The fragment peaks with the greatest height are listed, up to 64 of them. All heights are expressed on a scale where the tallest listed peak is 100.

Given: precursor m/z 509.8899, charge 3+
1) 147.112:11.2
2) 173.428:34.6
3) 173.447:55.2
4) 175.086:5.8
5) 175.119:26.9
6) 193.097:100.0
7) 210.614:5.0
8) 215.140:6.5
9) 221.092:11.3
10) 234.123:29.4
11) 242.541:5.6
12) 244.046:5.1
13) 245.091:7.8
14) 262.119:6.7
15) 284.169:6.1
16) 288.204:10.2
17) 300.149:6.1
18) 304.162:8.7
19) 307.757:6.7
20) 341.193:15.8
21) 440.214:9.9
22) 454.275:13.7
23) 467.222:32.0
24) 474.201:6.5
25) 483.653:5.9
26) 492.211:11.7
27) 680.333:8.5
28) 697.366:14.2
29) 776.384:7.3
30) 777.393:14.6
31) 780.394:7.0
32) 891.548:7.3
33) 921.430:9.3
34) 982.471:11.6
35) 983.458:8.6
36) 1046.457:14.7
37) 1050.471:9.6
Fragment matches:
y1: 147.112
y2: 284.169
y3: 341.193
y4: 454.275
y6: 697.366
y9: 1046.457
b2: 221.092
y6-NH3: 680.333
y7-CH4SO: 780.394
a2: 193.097
Candidate sequences:
* GYNFSDM[Oxidation]NELGHK, confident, 99%
Modifications: oxidation on M7 | Precursor mass error: +1.2 ppm | Intensity explained: 36% | Backbone bonds with an ion: 7 of 12 | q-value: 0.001 | Species: Clostridioides difficile | Order not fixed by the main ion series: G1-Y2, N3-F4, S5-M7, N8-E9

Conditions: The biological material was derived from Clostridioides difficile 630. Experimental condition: strain: 630; material: cell lysate; extract: RNA-bait pull-down eluate (streptavidin beads). The peptides come from proteins digested with trypsin. For these measurements the instrument was Orbitrap Fusion and fragmentation was done by HCD.